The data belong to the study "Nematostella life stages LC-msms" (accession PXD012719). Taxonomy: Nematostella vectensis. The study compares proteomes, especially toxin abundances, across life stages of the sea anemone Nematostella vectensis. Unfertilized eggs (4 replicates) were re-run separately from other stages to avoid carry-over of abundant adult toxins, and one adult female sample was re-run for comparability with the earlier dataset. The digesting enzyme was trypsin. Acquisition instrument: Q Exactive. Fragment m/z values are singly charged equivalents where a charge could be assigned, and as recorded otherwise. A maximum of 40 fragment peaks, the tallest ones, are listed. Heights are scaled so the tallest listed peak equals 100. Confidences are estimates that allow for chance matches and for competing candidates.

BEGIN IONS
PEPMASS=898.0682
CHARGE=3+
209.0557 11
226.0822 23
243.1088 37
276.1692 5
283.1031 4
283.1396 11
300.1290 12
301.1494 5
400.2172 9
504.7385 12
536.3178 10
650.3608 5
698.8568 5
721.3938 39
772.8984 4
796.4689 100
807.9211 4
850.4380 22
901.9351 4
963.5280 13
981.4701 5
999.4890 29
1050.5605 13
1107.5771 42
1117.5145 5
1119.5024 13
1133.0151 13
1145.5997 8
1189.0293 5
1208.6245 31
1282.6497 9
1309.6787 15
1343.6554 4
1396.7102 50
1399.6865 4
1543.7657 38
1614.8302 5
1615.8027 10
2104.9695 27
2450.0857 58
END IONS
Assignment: NQGQC(+57.02)GSC(+57.02)WAFSTTGSLEGQNFKK
Conf.: high
Modifications: carbamidomethylation on C5 and carbamidomethylation on C8 | Formula: C113H170N34O39S2 | Theoretical neutral mass: 2691.1806 Da | Matched intensity: 65% | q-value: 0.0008 | Protein: Cathepsin L (NEMVEDRAFT_v1g190019, A7SHX1) | Position in protein: 131-154 | Residues the ladder does not order: N1-Q2, G6-W9, G19-Q20, N21-K24
Interpreted peaks: 226.0822 is b2-NH3 | 243.1088 is b2 | 276.1692 is int. FK | 283.1031 is b3-NH3 | 300.1290 is b3 | 536.3178 is y4 | 698.8568 is y13++ | 721.3938 is y6 | 807.9211 is y15++ | 850.4380 is y7 | 963.5280 is y8 | 1050.5605 is y9 | 1107.5771 is y10 | 1133.0151 is y20++ | 1208.6245 is y11 | 1309.6787 is y12 | 1396.7102 is y13 | 1543.7657 is y14 | 1614.8302 is y15 | 2104.9695 is y19 | 2450.0857 is y22